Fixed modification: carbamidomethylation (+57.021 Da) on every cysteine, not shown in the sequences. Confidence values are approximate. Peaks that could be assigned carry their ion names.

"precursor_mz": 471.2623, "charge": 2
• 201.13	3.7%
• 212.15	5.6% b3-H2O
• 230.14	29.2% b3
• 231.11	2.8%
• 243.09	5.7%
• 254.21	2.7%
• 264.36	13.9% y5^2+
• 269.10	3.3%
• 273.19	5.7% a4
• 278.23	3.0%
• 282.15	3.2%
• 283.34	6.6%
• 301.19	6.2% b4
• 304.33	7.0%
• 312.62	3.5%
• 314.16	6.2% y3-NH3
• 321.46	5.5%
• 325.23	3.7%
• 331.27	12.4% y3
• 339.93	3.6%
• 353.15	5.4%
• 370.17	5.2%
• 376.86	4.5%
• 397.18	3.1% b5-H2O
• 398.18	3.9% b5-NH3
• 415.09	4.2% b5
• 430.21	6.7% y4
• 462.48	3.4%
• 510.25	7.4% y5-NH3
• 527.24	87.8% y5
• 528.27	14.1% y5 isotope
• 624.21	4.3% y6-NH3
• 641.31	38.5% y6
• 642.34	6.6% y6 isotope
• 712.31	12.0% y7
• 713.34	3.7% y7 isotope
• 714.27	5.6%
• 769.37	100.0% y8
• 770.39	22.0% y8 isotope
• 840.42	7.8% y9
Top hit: TAGANPVGVR (prob. 0.99)
PTMs: none; Molecular formula: C39H68N14O13; Share of listed intensity explained: 84%; Backbone bonds with an ion: 7 of 9; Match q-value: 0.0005; Order not shown by the fragments: G8-R10

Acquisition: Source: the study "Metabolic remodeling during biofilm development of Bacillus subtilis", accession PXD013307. The specimen is from Bacillus subtilis subsp. subtilis NCIB 3610 = ATCC 6051 = DSM 10. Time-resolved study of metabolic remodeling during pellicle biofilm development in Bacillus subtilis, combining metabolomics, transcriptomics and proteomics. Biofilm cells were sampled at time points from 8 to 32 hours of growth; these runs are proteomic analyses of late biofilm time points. The sample: strain: NCIB 3610; material: pellicle biofilm cells; time: 32 h. Proteolysis: trypsin. Fragmentation: HCD. Fragment masses are of low resolution, good to about 0.5 m/z.